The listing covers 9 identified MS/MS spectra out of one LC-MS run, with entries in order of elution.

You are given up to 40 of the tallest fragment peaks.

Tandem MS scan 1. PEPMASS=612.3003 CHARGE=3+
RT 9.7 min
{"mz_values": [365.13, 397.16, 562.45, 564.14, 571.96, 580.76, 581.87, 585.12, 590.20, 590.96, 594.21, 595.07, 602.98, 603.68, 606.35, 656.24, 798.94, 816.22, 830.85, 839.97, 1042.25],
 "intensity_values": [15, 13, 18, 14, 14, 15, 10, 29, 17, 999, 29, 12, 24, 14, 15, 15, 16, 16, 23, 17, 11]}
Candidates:
  [TMT6plex]-NSPQC[Carbamidomethyl]PESM[Oxidation]EVRR [90%]
Theoretical neutral mass: 1833.8665 Da
Interpreted peaks: 830.85 [b12^2+]

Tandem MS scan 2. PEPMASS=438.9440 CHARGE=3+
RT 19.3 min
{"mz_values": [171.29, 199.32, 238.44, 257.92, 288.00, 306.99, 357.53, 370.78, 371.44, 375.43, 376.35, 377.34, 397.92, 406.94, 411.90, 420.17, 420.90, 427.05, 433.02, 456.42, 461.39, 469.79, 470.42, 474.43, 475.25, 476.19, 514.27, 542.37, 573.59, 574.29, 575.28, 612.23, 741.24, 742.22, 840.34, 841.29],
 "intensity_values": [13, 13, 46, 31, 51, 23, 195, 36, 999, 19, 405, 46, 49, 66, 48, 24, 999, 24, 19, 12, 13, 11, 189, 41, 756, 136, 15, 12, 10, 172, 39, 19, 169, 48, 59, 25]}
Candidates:
  [TMT6plex]-DIGPEVVK[TMT6plex] [85%]
Theoretical neutral mass: 1313.7960 Da
Interpreted peaks: 371.44 [b5^2+] | 420.90 [b6^2+] | 475.25 [y2] | 376.35 [y1] | 470.42 [b7^2+] | 574.29 [y3] | 741.24 [b5] | 476.19 [y2 isotope] | 840.34 [b6] | 742.22 [b5 isotope] | 377.34 [y1 isotope] | 575.28 [y3 isotope] | 841.29 [b6 isotope] | 420.17 [y6-18^2+] | 612.23 [b4]

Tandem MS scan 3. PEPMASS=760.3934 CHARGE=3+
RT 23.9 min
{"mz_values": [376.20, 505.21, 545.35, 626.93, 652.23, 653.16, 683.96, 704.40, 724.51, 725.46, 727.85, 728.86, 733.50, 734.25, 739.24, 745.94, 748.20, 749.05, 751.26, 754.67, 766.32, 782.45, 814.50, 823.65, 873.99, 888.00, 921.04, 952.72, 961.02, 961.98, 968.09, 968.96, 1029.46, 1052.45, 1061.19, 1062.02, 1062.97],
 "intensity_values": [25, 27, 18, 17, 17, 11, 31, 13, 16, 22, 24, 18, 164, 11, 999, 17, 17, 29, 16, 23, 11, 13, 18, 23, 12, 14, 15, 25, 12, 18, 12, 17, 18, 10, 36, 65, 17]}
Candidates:
  [TMT6plex]-DRVPTYQYNM[Oxidation]NFEK[TMT6plex] [90%]
Theoretical neutral mass: 2278.1458 Da
Interpreted peaks: 683.96 [b9^2+] | 505.21 [y2] | 376.20 [y1] | 952.72 [b13^2+] | 754.67 [p-18^3+]

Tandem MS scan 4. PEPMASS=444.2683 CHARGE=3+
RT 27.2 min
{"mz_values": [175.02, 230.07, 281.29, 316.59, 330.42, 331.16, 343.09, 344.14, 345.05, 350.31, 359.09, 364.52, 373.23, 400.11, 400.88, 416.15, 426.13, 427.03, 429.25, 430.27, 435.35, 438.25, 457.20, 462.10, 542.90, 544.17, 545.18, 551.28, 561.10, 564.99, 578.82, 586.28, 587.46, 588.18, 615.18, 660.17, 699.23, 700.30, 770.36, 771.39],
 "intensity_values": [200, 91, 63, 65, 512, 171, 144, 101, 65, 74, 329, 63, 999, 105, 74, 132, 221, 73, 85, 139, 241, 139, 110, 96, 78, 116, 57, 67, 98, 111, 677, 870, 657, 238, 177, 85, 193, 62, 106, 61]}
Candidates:
  [TMT6plex]-NIELAVMRR [99%]
Theoretical neutral mass: 1329.7754 Da
Interpreted peaks: 373.23 [y6^2+] | 586.28 [b3] | 578.82 [b8^2+] | 435.35 [b6^2+] | 426.13 [b6-18^2+] | 175.02 [y1] | 699.23 [b4] | 331.16 [y2] | 544.17 [y4-17] | 457.20 [b2] | 770.36 [b5] | 561.10 [y4] | 462.10 [y3] | 429.25 [a2] | 350.31 [b4^2+] | 316.59 [y5^2+] | 281.29 [y4^2+] | 700.30 [b4 isotope] | 771.39 [b5 isotope]

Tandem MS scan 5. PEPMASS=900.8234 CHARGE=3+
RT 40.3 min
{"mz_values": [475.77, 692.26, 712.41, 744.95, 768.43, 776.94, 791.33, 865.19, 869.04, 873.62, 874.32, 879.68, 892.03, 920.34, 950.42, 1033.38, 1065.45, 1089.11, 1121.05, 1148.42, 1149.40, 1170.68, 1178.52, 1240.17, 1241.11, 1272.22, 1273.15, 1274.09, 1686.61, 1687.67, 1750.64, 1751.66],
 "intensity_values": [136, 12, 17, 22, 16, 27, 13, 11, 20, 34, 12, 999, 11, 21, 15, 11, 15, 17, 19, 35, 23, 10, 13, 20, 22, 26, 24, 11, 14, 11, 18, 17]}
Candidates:
  [TMT6plex]-MVTMVEIDQM[Oxidation]VIDGC[Carbamidomethyl]K[TMT6plex]K[TMT6plex] [99%]
Theoretical neutral mass: 2699.4339 Da
Interpreted peaks: 475.77 [y4^2+ or y8^3+] | 1148.42 [b8] | 776.94 [y9^2+] | 1149.40 [b8 isotope] | 920.34 [b6] | 950.42 [y4] | 1065.45 [y5] | 1178.52 [y6] | 791.33 [b5] | 692.26 [b4] | 1033.38 [b7]

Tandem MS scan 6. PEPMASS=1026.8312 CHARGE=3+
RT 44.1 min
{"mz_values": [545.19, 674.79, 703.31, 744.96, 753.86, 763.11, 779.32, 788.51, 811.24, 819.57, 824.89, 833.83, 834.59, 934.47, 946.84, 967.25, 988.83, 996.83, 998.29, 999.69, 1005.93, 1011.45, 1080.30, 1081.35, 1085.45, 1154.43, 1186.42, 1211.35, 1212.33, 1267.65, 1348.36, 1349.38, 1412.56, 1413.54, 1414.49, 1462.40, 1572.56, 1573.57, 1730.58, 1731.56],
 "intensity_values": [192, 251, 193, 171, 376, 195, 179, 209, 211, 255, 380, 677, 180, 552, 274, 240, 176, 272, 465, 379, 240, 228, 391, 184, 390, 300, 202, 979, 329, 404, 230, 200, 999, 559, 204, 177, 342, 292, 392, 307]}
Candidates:
  [TMT6plex]-AC[Carbamidomethyl]GNMFGLMHGTC[Carbamidomethyl]PETSGGLLIC[Carbamidomethyl]LPR [99%]
Theoretical neutral mass: 3077.4580 Da
Interpreted peaks: 1412.56 [y13] | 1211.35 [b9] | 833.83 [b13^2+] | 1413.54 [y13 isotope] | 934.47 [y17^2+] | 998.29 [y9] | 1267.65 [b22^2+] | 1730.58 [y16] | 1080.30 [b8] | 1085.45 [y10] | 824.89 [b13-18^2+] | 999.69 [y18^2+] | 753.86 [b12^2+] | 1572.56 [y14] | 1212.33 [b9 isotope] | 1731.56 [y16 isotope] | 1154.43 [b20^2+] | 1573.57 [y14 isotope] | 946.84 [b15^2+] | 674.79 [b10^2+] | 967.25 [b7] | 1348.36 [b10] | 1186.42 [y11] | 1349.38 [b10 isotope] | 763.11 [b5] | 703.31 [b11^2+] | 545.19 [y4] | 1081.35 [b8 isotope] | 988.83 [b16-17^2+ or b16-18^2+]

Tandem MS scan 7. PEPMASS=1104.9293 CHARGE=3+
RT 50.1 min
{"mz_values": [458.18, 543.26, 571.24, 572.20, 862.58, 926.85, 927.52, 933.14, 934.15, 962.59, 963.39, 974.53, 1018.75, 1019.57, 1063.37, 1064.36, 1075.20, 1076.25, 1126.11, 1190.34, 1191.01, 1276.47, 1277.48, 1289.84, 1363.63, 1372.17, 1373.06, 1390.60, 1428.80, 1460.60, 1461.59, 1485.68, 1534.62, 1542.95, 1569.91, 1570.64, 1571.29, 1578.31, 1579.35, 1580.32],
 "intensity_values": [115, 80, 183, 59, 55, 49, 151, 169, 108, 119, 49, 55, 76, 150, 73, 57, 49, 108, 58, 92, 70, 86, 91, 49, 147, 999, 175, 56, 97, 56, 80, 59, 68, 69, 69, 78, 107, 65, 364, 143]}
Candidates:
  [TMT6plex]-NNIPYFETSAK[TMT6plex]EAINVEQAFQTIAR [99%]
Theoretical neutral mass: 3311.7556 Da
Interpreted peaks: 1372.17 [y22^2+] | 571.24 [b3] | 1363.63 [b20^2+] | 962.59 [b13^2+] | 458.18 [b2] | 1076.25 [b15^2+] | 1190.34 [b17^2+ or b8-18] | 1277.48 [b9-18] | 1276.47 [y11] | 543.26 [a3] | 1063.37 [y9] | 1569.91 [b24^2+] | 1534.62 [b23^2+] | 572.20 [b3 isotope] | 1485.68 [y24^2+] | 1064.36 [y9 isotope] | 1460.60 [y13] | 862.58 [b11^2+] | 926.85 [b12^2+] | 1289.84 [b19^2+]

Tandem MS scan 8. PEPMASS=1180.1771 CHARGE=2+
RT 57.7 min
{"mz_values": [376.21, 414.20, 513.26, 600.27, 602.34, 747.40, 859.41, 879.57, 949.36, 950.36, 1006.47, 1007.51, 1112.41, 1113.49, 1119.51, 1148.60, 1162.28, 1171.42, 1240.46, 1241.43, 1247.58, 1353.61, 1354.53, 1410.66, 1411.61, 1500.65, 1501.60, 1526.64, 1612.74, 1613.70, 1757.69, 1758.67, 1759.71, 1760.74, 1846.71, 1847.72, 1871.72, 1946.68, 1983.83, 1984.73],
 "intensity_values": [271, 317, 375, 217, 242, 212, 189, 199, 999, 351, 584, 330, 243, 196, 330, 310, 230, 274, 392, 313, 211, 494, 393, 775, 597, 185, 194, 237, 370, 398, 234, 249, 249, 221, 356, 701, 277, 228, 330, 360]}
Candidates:
  [TMT6plex]-ALVSFSDYQIFQELIK[TMT6plex] [99%]
Theoretical neutral mass: 2358.3241 Da
Interpreted peaks: 949.36 [b7] | 1410.66 [y9] | 1411.61 [y9 isotope] | 1006.47 [y6] | 1353.61 [b10] | 1613.70 [y11 isotope] | 1354.53 [b10 isotope] | 1240.46 [b9] | 513.26 [b3] | 1612.74 [y11] | 1984.73 [b15 isotope] | 1846.71 [y13] | 950.36 [b7 isotope] | 1007.51 [y6 isotope] | 1983.83 [b15] | 1119.51 [y7] | 414.20 [b2] | 1241.43 [b9 isotope] | 376.21 [y1] | 1758.67 [b13 isotope] | 1112.41 [b8] | 602.34 [y3] | 1757.69 [b13] | 600.27 [b4] | 747.40 [b5] | 1247.58 [y8] | 1113.49 [b8 isotope] | 1501.60 [b11 isotope] | 859.41 [y5] | 1500.65 [b11]

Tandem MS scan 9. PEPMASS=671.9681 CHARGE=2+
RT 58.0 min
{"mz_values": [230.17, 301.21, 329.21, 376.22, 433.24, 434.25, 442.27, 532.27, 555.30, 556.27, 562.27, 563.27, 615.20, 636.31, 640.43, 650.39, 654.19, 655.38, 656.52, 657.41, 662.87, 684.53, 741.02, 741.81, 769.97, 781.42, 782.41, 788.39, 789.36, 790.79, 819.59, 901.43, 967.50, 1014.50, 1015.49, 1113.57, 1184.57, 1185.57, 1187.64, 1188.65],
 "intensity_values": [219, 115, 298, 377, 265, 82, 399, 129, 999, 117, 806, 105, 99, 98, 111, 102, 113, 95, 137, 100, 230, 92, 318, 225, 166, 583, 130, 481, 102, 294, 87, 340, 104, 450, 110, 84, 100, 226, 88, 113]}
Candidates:
  [TMT6plex]-VLLLLWK[TMT6plex] [98%]
Theoretical neutral mass: 1341.9154 Da
Interpreted peaks: 555.30 [b3] | 562.27 [y2] | 781.42 [b5] | 788.39 [y4] | 1014.50 [y6] | 442.27 [b2] | 376.22 [y1] | 901.43 [y5] | 329.21 [b1] | 662.87 [p-18^2+] | 782.41 [b5 isotope] | 556.27 [b3 isotope] | 301.21 [a1] | 640.43 [a4] | 1015.49 [y6 isotope] | 563.27 [y2 isotope] | 967.50 [b6] | 789.36 [y4 isotope] | 650.39 [b4-18]

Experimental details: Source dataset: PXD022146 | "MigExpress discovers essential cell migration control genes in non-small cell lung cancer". Sample from Homo sapiens. Proteomes of 54 non-small cell lung cancer cell lines, classed by measured migration speed, were profiled to find genes whose expression differs between fast- and slow-migrating cells. Cell lines were multiplexed with TMT10plex together with a pooled reference, and each plex was fractionated before LC-MS. Sample conditions: material: cultured cells (cell lysate); medium: RPMI with 10% FBS. Digested with trypsin. The instrument in this experiment was Orbitrap Fusion Lumos; ions were fragmented by CID. The fragment scans are low resolution (about ±0.5 m/z).